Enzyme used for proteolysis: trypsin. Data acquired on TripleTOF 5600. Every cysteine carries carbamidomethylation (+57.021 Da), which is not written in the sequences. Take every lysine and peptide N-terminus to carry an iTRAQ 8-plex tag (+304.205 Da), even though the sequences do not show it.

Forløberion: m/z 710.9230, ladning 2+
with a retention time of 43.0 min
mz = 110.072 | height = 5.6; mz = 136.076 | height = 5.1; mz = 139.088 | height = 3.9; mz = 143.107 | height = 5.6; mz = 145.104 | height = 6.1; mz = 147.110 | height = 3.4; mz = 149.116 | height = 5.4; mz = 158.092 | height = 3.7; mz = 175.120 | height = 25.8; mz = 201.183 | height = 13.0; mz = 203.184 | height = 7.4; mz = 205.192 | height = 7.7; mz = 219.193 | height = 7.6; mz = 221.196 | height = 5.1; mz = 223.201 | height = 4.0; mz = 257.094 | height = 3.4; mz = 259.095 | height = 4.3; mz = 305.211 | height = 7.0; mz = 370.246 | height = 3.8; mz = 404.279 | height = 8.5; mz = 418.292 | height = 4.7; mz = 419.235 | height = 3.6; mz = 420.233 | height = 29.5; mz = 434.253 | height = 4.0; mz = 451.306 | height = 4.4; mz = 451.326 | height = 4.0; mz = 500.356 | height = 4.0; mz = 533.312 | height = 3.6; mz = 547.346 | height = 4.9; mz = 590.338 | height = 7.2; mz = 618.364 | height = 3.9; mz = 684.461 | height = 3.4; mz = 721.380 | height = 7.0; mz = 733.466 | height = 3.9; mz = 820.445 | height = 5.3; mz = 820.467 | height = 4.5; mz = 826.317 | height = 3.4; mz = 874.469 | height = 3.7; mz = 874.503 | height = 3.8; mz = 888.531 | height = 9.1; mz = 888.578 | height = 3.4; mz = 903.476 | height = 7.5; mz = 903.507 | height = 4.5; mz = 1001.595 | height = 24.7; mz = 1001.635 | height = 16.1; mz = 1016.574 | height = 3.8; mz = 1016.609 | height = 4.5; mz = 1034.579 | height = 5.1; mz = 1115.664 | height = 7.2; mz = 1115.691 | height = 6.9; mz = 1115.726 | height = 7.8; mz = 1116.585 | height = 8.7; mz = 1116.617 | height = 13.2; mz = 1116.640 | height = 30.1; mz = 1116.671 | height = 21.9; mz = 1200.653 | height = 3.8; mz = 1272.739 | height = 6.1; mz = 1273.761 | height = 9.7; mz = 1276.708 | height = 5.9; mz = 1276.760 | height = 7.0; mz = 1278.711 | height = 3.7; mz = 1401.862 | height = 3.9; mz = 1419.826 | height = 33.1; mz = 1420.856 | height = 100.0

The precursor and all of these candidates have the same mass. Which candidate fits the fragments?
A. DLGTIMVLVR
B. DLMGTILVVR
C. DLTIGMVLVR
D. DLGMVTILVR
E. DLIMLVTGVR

D

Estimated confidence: near certain, 99%
Assignments:
420.233 → b1
175.120 → y1
1001.635 → y9
888.531 → y8
903.476 → b6-H2O
590.338 → b3
305.211 → tag ion
721.380 → b4
820.445 → b5
1034.579 → b7
500.356 → y4
1016.574 → b7-H2O
370.246 → y3-NH3
158.092 → y1-NH3
533.312 → b2